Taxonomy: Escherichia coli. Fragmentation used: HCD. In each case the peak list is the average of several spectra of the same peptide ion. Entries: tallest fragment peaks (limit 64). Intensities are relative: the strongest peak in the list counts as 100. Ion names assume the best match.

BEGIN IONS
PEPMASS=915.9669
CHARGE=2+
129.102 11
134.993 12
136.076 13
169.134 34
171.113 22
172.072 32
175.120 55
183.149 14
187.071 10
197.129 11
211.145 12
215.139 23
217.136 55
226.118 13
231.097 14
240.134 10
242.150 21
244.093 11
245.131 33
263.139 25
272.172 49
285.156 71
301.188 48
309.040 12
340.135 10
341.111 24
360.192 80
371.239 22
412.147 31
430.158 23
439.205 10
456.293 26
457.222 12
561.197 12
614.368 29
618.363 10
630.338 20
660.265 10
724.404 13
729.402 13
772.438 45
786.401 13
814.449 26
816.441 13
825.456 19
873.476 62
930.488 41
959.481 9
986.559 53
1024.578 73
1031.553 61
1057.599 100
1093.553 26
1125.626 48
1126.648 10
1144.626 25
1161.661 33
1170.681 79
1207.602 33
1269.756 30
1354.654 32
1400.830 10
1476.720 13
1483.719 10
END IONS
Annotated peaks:
mz,ion
175.12,y1
456.29,y4
614.37,y6
772.44,y8
873.48,y9
986.56,y10
1057.60,y11
1170.68,y12
1269.76,y13
1400.83,y14
Candidate: EN[Deamidated]DAMVIALTSAGTPLAR
Estimated probability: 99%
Close rivals: n/a
Modifications: deamidation on N2; Theoretical neutral mass: 1829.9193 Da; Explained intensity: 27%; Protein match: HTH-type transcriptional regulator HexR (hexR, P46118); Residues: 200-217